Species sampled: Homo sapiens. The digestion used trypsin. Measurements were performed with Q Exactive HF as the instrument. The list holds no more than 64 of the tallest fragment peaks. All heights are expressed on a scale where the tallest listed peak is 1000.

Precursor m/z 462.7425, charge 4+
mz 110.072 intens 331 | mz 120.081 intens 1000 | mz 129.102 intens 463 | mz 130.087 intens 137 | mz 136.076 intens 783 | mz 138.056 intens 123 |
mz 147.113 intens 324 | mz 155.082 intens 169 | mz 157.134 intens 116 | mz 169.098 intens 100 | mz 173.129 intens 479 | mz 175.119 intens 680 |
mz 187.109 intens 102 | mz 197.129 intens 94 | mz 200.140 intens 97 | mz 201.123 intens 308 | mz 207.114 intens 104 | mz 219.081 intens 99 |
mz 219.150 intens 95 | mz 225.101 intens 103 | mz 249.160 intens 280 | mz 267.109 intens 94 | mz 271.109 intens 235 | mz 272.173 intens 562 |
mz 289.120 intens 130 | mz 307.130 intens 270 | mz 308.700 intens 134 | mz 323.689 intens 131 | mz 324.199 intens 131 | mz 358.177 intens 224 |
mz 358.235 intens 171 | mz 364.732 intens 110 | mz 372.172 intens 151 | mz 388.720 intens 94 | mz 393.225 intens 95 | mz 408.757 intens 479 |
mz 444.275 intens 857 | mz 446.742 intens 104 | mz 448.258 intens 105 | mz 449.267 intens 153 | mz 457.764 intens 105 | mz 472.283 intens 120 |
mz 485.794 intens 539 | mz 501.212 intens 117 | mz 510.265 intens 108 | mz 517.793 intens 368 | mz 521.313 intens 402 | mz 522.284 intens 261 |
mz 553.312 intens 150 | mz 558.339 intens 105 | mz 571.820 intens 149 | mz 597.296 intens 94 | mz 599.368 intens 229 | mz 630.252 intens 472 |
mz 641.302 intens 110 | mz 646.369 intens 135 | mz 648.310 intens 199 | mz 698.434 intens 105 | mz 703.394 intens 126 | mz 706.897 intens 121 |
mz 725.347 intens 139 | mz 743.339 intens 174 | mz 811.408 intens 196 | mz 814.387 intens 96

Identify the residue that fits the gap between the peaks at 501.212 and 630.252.
Difference 129.040, in line with glutamate (E) (residue mass 129.043).

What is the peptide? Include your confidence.
FSHEEIAM(+15.99)ATVTALRR (prob. 99%)

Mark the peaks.
110.072	imm(H)
120.081	imm(F)
175.119	y1
207.114	a2
308.700	y5(2+)
358.235	y6(2+)
372.172	b3
408.757	y7(2+)
444.275	y8(2+)
446.742	prec-CH4SO(4+)
485.794	y9-CH4SO(2+)
501.212	b4
517.793	y9(2+)
521.313	y10-CH4SO(2+)
553.312	y10(2+)
599.368	y5-NH3
630.252	b5
698.434	y6-NH3
743.339	b6